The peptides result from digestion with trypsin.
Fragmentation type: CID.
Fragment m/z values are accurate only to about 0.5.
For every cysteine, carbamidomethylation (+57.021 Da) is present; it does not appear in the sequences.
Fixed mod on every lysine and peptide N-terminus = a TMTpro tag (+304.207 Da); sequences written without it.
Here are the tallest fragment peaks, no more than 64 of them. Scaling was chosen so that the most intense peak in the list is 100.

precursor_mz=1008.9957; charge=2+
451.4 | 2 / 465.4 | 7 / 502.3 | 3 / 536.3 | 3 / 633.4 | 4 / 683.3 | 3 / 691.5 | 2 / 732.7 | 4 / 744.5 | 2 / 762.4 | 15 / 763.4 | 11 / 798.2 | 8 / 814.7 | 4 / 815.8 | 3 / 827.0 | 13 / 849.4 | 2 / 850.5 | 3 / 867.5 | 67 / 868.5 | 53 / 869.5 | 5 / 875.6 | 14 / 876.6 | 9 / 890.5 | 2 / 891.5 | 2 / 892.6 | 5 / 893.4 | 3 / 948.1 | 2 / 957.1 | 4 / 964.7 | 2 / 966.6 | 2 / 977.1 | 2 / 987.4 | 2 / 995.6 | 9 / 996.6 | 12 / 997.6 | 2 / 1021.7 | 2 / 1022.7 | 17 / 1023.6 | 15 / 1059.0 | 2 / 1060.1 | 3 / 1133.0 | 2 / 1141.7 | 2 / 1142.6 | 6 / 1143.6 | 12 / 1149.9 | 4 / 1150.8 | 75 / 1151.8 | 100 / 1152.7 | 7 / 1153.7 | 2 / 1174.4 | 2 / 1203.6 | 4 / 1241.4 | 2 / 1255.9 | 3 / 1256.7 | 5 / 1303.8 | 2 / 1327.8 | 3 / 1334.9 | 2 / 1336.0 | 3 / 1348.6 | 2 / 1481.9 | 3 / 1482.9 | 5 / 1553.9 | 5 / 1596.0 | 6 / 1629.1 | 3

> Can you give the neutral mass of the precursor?
Evaluating 2 × (m/z − 1.00728) gives 2015.977 Da.

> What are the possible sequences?
CPEALFQPSFLGMES, probability 99%

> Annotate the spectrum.
536.3 y5, 683.3 y6, 867.5 y8, 995.6 y9, 1142.6 y10, 465.4 b1, 691.5 b3, 762.4 b4, 875.6 b5, 1022.7 b6, 1150.8 b7, 1334.9 b9, 1481.9 b10, 849.4 y8-H2O, 744.5 b4-H2O, 876.6 b5 isotope

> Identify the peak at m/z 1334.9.
m/z 1334.9: b9, the first 9 residues (CPEALFQPS), charge 1+.

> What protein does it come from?
Actin, cytoplasmic 2 (ACTG1, P63261), residues 257 to 271; number of other genes with the same peptide: 1.